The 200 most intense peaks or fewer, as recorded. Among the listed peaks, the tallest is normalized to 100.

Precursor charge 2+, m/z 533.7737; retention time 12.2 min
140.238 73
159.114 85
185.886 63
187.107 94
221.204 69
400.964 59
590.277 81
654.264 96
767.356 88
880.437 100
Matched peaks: 654.264 = y5; 767.356 = y6; 880.437 = y7; 187.107 = b2; 159.114 = a2
Putative peptide: SVILTM(+15.99)GC(+71.04)R
Confidence: 35%
Alternatives: other (65%)

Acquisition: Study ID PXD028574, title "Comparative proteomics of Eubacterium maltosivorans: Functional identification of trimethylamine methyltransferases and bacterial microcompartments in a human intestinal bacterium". Sample species: Eubacterium maltosivorans. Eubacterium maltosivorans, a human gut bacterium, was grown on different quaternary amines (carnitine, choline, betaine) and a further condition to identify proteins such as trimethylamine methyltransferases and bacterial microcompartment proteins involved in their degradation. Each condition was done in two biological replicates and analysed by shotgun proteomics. Conditions of this sample: material: cells; medium: basal medium with 2.5 g/L peptone and 2.5 g/L yeast extract; time: late exponential phase. Digestion protease: trypsin. Spectra from Orbitrap Exploris 480, fragmentation method HCD.